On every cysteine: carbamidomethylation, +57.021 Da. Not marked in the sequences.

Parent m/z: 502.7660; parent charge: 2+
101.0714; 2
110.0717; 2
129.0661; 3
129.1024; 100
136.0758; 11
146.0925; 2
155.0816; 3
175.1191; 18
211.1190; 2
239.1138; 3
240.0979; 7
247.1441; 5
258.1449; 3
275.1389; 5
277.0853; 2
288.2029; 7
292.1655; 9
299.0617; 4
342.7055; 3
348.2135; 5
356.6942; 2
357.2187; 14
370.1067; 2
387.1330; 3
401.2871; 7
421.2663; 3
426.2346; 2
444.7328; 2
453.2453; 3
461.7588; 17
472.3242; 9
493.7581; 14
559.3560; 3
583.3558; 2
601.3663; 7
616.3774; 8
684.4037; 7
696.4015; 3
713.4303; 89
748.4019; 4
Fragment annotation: y1 = 175.12 | y2 = 288.20 | y3 = 401.29 | y4 = 472.32 | y5 = 601.37 | y6 = 748.40 | y5-H2O = 583.36 | y6-CH4SO = 684.40 | b2-H2O = 239.11 | b2-NH3 = 240.10 | b3-NH3 = 387.13 | a1 = 101.07 | prec-H2O++ = 493.76
Proposed peptide: QQM[+15.9949]EALIR (prob. 0.99)
Modified residues: oxidation on M3 | Molecular formula: C41H73N13O14S | Backbone bonds with an ion: 6 of 7 | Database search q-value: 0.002 | Residues the ladder does not order: none

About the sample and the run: Sample conditions: material: painting ground layer (canvas). The proteins had been digested by trypsin. The spectra come from Q Exactive HF, and fragmentation was by HCD.